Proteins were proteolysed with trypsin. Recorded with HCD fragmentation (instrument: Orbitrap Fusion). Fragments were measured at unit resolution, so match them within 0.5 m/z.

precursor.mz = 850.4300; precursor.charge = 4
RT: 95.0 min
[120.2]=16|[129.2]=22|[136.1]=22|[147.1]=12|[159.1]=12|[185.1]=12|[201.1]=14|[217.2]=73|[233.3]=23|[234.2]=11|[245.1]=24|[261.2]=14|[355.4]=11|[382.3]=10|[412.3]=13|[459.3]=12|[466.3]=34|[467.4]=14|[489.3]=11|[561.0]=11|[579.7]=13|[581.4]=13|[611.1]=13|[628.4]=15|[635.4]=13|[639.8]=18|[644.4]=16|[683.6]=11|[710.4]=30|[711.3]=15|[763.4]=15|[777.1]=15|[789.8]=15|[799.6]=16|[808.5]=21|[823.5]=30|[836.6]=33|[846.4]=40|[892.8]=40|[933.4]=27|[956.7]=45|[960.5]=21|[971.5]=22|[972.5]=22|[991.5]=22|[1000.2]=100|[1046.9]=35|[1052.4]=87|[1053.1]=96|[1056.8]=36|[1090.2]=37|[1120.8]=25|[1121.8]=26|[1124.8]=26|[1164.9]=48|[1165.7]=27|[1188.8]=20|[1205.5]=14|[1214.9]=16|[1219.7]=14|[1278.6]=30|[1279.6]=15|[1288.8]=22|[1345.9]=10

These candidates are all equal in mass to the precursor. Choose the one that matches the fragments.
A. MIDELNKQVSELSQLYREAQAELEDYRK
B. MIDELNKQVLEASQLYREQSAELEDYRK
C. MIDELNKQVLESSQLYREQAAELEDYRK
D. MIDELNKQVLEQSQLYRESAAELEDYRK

Best fit: A
b and y ion matches: 29 for A, 20 for B, 24 for C and 19 for D.

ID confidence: 99%
Interpreted peaks: 129.2 y1-H2O, 136.1 imm. Y, 147.1 y1, 217.2 a2, 245.1 b2, 412.3 y6²⁺, 466.3 y3, 467.4 y3 M+1, 489.3 b4, 579.7 b10²⁺, 581.4 y4, 644.4 b11²⁺, 683.6 b17³⁺, 710.4 y5, 711.3 y5 M+1, 777.1 y19³⁺, 799.6 b14-H2O²⁺, 808.5 b14²⁺, 823.5 y6, 892.8 y14²⁺, 933.4 y23³⁺, 956.7 y15²⁺, 972.5 b8, 1000.2 y16²⁺, 1052.4 y26³⁺, 1056.8 y17²⁺, 1090.2 y27³⁺, 1124.8 b19²⁺, 1164.9 y19²⁺, 1188.8 b20²⁺, 1278.6 y21²⁺, 1288.8 b22²⁺